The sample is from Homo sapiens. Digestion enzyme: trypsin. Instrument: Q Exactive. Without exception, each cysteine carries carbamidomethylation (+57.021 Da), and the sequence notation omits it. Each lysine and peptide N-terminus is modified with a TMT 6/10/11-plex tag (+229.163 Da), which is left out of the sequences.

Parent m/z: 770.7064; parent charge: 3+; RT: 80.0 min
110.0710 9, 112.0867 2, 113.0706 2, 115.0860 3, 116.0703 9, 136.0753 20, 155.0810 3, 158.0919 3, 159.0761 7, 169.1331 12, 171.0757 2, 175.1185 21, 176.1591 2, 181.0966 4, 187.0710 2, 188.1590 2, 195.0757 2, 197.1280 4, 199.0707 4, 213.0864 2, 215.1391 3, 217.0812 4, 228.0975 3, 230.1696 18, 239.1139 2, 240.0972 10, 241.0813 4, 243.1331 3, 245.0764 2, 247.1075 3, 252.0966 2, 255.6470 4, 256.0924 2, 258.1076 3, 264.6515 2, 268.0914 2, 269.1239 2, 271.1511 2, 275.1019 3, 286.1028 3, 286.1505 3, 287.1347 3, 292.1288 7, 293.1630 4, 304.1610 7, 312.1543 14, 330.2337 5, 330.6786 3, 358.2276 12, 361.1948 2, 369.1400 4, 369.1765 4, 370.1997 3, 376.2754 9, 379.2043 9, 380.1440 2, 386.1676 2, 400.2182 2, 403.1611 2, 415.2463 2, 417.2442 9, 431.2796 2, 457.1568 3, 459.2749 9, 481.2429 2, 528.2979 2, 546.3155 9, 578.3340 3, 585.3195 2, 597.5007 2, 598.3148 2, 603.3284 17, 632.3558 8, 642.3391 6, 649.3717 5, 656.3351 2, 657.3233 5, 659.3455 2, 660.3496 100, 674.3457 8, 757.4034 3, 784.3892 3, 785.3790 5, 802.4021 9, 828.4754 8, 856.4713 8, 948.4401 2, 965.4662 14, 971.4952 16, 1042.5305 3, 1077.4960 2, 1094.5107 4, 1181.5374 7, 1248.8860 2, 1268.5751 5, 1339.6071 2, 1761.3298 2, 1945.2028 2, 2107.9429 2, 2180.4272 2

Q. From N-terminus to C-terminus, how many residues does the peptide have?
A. Residues: 19.

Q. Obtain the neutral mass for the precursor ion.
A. Applying (m/z − 1.00728) × 3 yields 2309.097 Da.

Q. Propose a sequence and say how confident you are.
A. QTSGGPVDASSEYQQELER [almost certain]

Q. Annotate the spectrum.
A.
- imm R-NH3, 112.09
- imm Y, 136.08
- internal-GP, 155.08
- y1-NH3, 158.09
- internal-AS, 159.08
- internal-PV-CO, 169.13
- y1, 175.12
- internal-DA, 187.07
- internal-PV, 197.13
- internal-SE-H2O, 199.07
- internal-EL-CO, 215.14
- internal-SE, 217.08
- tag ion, 230.17
- internal-QE-H2O, 240.10
- internal-EL, 243.13
- internal-QE, 258.11
- y2-H2O, 286.15
- y2-NH3, 287.13
- internal-YQ, 292.13
- y2, 304.16
- internal-PVD, 312.15
- a1, 330.23
- b1, 358.23
- internal-GPVD, 369.18
- internal-SEY, 380.14
- internal-QQE, 386.17
- y3-NH3, 400.22
- y3, 417.24
- a2, 431.28
- b2, 459.27
- b3-H2O, 528.30
- b4-H2O, 585.32
- b4, 603.33
- a5, 632.36
- b5-H2O, 642.34
- y5-H2O, 656.34
- y5-NH3, 657.32
- b5, 660.35
- y5, 674.35
- b6, 757.40
- y6-H2O, 784.39
- y6-NH3, 785.38
- y6, 802.40
- a7, 828.48
- b7, 856.47
- y7-NH3, 948.44
- y7, 965.47
- b8, 971.50
- b9, 1042.53
- y8, 1094.51
- y9, 1181.54
- y10, 1268.58
- y11, 1339.61

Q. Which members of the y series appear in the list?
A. y1, y2, y3, y5, y6, y7, y8, y9, y10 and y11.

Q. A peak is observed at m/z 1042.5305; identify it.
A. m/z 1042.5305: b9, the first 9 residues (QTSGGPVDA), charge 1+.